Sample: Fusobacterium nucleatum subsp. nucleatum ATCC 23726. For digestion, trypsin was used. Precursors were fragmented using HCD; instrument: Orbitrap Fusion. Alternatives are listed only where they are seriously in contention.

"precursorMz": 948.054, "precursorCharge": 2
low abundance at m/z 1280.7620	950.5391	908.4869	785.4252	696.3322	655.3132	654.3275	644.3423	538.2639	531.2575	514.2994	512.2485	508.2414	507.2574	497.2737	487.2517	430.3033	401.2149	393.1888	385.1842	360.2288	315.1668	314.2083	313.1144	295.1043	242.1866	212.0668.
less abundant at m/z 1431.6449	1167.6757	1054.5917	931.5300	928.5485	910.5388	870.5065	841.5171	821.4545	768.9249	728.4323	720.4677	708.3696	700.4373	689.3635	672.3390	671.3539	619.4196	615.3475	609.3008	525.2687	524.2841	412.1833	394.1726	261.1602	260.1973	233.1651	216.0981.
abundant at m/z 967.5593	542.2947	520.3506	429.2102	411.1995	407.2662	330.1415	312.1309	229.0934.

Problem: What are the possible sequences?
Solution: KLGTSQILSPPGATNAVIK (prob. 99%)

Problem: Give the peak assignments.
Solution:
260.1973: y(2)
430.3033: y(4)
870.5065: y(9)
967.5593: y(10)
1054.5917: y(11)
1167.6757: y(12)
1280.7620: y(13)
242.1866: b(2)
615.3475: b(6)
728.4323: b(7)
841.5171: b(8)
928.5485: b(9)
768.9249: b(16)^2+
950.5391: y(10)-17
910.5388: b(9)-18
700.4373: a(7)
314.2083: internal-ILS
512.2485: internal-PGATNA
538.2639: internal-PPGATN

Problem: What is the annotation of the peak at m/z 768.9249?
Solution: The peak at m/z 768.9249 belongs to b(16)^2+, i.e. the first 16 residues (KLGTSQILSPPGATNA), charge 2+.